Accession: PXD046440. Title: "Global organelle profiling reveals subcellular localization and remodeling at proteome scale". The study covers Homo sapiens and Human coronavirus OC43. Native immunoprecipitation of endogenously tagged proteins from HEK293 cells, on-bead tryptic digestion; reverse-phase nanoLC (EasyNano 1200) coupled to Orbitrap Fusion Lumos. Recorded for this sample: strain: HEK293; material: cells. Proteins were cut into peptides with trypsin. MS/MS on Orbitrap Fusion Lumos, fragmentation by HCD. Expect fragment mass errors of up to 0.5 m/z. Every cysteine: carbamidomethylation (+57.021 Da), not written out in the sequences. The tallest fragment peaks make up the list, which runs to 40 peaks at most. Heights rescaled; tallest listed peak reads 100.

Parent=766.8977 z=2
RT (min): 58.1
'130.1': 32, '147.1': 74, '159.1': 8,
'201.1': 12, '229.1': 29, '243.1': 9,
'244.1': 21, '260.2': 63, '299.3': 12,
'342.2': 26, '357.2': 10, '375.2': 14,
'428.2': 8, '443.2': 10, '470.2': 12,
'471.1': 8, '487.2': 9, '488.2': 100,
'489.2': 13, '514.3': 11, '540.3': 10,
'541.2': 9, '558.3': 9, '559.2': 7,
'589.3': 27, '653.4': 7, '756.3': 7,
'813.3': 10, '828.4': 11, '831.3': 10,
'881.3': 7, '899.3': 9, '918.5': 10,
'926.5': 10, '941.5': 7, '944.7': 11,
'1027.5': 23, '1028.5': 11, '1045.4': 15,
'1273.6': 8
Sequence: SVGMIAGGTGITPMLQ (probable, 90%)
Modifications: none
Theoretical neutral mass: 1531.7738 Da
Precursor mass error: +4.6 ppm
Explained intensity: 66%
From protein: NADH-cytochrome b5 reductase 3 (CYB5R3, P00387)
Position in protein: 174-189
Protein's organism: Homo sapiens
Neutral mass: 1531.781 Da
Specificity: one end was not made by the enzyme
Peak labels:
'130.1': 32 = y1-NH3+, '147.1': 74 = y1+, '159.1': 8 = a2+,
'201.1': 12 = none, '229.1': 29 = none, '243.1': 9 = y2-NH3+,
'244.1': 21 = b3+, '260.2': 63 = y2+, '299.3': 12 = none,
'342.2': 26 = none, '357.2': 10 = b4-H2O+, '375.2': 14 = b4+,
'428.2': 8 = none, '443.2': 10 = none, '470.2': 12 = b5-H2O+ or y4-H2O+,
'471.1': 8 = none, '487.2': 9 = none, '488.2': 100 = y4+ or b5+,
'489.2': 13 = none, '514.3': 11 = none, '540.3': 10 = none,
'541.2': 9 = none, '558.3': 9 = none, '559.2': 7 = none,
'589.3': 27 = y5+, '653.4': 7 = none, '756.3': 7 = b9-H2O+,
'813.3': 10 = b10-H2O+, '828.4': 11 = none, '831.3': 10 = b10+,
'881.3': 7 = none, '899.3': 9 = y9-H2O+, '918.5': 10 = none,
'926.5': 10 = b11-H2O+, '941.5': 7 = none, '944.7': 11 = none,
'1027.5': 23 = b12-H2O+ or y11-H2O+, '1028.5': 11 = none, '1045.4': 15 = y11+ or b12+,
'1273.6': 8 = b14+